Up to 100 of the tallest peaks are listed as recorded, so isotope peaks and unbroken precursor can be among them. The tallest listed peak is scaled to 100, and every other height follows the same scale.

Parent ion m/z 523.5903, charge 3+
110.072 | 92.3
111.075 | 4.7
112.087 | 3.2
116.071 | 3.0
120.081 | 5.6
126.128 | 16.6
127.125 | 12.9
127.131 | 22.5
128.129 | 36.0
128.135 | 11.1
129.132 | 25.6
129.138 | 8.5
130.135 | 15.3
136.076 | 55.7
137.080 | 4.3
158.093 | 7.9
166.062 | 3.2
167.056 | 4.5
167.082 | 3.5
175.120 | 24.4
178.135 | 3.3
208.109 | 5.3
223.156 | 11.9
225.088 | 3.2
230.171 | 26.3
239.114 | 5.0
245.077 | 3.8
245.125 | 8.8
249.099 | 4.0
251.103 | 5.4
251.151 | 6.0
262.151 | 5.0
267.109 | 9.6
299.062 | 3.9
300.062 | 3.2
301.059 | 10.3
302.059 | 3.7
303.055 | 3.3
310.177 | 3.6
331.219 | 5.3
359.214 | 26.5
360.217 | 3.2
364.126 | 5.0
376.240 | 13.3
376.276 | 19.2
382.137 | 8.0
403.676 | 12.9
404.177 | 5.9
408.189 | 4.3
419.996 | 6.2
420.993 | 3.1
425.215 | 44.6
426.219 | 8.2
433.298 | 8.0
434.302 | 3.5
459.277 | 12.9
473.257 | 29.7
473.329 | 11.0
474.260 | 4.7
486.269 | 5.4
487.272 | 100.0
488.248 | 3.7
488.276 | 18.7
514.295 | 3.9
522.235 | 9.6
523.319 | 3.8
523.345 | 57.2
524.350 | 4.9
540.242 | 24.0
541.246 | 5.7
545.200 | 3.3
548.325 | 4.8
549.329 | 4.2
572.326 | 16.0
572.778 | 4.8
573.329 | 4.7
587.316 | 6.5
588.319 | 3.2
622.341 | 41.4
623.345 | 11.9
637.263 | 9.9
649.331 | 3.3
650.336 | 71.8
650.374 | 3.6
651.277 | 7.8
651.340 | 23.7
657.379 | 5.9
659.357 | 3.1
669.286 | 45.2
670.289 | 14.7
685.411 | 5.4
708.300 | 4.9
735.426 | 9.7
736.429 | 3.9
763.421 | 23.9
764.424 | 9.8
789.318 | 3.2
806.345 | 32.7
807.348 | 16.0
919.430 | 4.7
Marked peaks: 175.12: y1; 262.15: y2; 425.22: y3; 540.24: y4; 669.29: y5; 806.35: y6; 403.68: y6++; 919.43: y7; 359.21: b1; 487.27: b2; 650.34: b3; 763.42: b4; 572.78: b7++; 158.09: y1-NH3; 245.13: y2-NH3; 408.19: y3-NH3; 522.24: y4-H2O; 651.28: y5-H2O; 789.32: y6-NH3; 331.22: a1; 459.28: a2; 622.34: a3; 735.43: a4; 223.16: internal IH-CO; 239.11: internal HE-CO; 245.08: internal EN[Deamidated]; 249.10: internal HE-H2O; 251.10: internal YS; 251.15: internal IH; 267.11: internal HE; 364.13: internal HEN[Deamidated]-H2O; 382.14: internal HEN[Deamidated]; 545.20: internal HEN[Deamidated]Y; 110.07: Imm-H; 112.09: Imm-R-NH3; 136.08: Imm-Y; 230.17: intact tag; 126.13: tag reporter; 127.13: tag reporter; 127.13: tag reporter; 128.13: tag reporter; 128.14: tag reporter; 129.13: tag reporter; 129.14: tag reporter; 130.14: tag reporter; 111.08: Imm-H isotope; 137.08: Imm-Y isotope; 360.22: b1 isotope; 404.18: y6++ isotope; 426.22: y3 isotope; 488.28: b2 isotope; 541.25: y4 isotope; 623.35: a3 isotope; 651.34: b3 isotope; 670.29: y5 isotope; 736.43: a4 isotope; 764.42: b4 isotope; 807.35: y6 isotope
ID: [TMT6plex]-EQYIHEN[Deamidated]YSR (prob. 0.99)
Mass error: +1.3 ppm
Share of listed intensity explained: 77%
Cleavages seen: 9 of 9
Protein: Multifunctional procollagen lysine hydroxylase and glycosyltransferase LH3 (Plod3, Q9R0E1)
Protein positions: 545-554
Taxon: Mus musculus
Stretches of unproven order: none

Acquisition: The sample was sourced from Mus musculus. Experimental condition: strain: C57BL/6J; material: pancreatic islets.